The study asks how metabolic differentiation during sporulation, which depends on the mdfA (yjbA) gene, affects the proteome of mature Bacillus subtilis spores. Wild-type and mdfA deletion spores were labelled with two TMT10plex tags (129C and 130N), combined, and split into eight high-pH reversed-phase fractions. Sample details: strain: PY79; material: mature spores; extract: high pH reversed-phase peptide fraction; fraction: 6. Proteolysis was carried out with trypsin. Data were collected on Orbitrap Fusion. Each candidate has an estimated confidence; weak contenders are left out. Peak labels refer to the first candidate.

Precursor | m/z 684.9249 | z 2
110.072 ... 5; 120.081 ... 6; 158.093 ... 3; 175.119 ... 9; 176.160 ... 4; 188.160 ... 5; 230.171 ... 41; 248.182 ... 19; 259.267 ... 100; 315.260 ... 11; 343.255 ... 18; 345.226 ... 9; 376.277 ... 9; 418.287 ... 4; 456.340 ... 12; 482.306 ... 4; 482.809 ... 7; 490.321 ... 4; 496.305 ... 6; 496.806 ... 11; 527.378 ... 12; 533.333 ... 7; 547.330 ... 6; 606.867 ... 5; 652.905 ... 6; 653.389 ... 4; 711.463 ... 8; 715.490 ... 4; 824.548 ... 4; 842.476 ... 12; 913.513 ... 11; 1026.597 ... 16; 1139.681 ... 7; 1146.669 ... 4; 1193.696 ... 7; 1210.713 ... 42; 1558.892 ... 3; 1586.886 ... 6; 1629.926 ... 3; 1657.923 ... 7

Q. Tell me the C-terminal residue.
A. Residue: arginine (R).

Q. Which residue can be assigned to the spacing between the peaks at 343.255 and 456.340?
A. They sit 113.085 apart, and that matches leucine or isoleucine (L/I) (residue mass 113.084).

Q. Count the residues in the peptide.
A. 11 residues in total.

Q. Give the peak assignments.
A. 230.171 whole tag, 343.255 b1+, 1026.597 y10+, 842.476 y8+, 456.340 b2+, 527.378 b3+, 913.513 y9+, 315.260 a1+, 345.226 y3+, 175.119 y1+, 711.463 b5+, 824.548 b6+, 158.093 y1-NH3+

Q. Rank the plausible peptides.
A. (+229.16)-LIAPSIAEGLR - 99%

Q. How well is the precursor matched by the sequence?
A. Theoretical m/z = 684.9242, thus error = +1.0 ppm.